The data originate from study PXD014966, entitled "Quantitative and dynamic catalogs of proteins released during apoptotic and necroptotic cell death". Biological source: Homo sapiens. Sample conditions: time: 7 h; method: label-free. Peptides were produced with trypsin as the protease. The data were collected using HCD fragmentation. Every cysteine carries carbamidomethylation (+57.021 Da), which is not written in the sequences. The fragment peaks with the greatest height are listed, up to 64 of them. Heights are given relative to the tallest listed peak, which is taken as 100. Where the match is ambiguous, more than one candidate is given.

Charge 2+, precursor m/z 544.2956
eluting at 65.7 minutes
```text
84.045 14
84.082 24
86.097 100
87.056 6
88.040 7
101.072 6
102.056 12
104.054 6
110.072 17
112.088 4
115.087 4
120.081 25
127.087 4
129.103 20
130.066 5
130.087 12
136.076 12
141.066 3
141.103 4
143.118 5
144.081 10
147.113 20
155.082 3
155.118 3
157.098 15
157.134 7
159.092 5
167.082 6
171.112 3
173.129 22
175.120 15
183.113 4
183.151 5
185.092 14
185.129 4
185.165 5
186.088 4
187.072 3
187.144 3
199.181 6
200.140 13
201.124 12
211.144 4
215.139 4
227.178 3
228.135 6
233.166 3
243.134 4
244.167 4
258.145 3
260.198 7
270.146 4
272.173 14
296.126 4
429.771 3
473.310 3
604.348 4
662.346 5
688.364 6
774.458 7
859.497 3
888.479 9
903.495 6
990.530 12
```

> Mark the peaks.
- 84.045: imm(E-H2O)
- 84.082: imm(K-NH3)
- 86.097: imm(L/I)
- 87.056: imm(N)
- 102.056: imm(E)
- 104.054: imm(M)
- 129.103: y1-H2O
- 130.087: y1-NH3
- 147.113: y1
- 157.098: a2
- 167.082: b2-H2O
- 185.092: b2
- 260.198: y2
- 296.126: b3-H2O
- 473.310: y4
- 604.348: y5
- 774.458: y7
- 903.495: y8
- 990.530: y9

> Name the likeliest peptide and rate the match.
  PSEGLMNVLK: very strong, 99%

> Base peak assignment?
m/z: 86.097 | Ion: imm(L/I) | Description: the immonium ion of leucine or isoleucine

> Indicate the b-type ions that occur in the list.
b2.

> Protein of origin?
Calcyclin-binding protein (CACYBP, Q9HB71), residues 187 to 196.

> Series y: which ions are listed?
y1, y2, y4, y5, y7, y8 and y9.